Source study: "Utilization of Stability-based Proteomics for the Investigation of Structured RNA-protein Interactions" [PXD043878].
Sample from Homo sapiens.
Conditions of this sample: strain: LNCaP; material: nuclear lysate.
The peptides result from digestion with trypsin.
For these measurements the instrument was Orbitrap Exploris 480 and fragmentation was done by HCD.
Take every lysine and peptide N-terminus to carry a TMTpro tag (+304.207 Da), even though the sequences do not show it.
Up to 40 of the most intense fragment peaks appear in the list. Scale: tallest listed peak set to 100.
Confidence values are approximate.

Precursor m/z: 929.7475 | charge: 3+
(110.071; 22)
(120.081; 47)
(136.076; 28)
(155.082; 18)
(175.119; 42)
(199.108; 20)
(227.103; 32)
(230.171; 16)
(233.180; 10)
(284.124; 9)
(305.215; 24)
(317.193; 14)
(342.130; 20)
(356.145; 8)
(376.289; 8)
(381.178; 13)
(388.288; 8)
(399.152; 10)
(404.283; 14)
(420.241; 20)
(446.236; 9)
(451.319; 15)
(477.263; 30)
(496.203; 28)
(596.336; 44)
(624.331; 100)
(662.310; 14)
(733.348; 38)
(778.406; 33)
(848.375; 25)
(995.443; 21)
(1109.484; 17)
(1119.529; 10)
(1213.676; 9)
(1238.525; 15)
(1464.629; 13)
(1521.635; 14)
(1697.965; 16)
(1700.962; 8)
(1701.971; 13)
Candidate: DGFPGPEDFGPEENFDASEEAAR
How sure: firm
Mods: only the fixed ones
Molecular formula: C115[13C]7H172N28[15N]2O45
Intensity explained: 81%
Protein: pre-mRNA 3' end processing protein WDR33 (WDR33, Q9C0J8)
Observed mass: 2786.221 Da
Fragment annotation:
* 624.331 = b3
* 120.081 = F immonium
* 596.336 = a3
* 175.119 = y1
* 733.348 = y7
* 778.406 = b5
* 227.103 = internal-PE
* 477.263 = b2
* 496.203 = internal-PGPED
* 848.375 = y8
* 305.215 = whole tag
* 995.443 = y9
* 199.108 = internal-PE-CO
* 420.241 = b1
* 342.130 = internal-PED
* 155.082 = internal-PG
* 1109.484 = y10
* 1238.525 = y11
* 317.193 = y3
* 1521.635 = y14
* 662.310 = y6
* 381.178 = internal-PGPE
* 1464.629 = y13
* 399.152 = internal-GPED
* 1119.529 = b8
* 284.124 = internal-GPE
* 446.236 = y4
* 356.145 = internal-PEE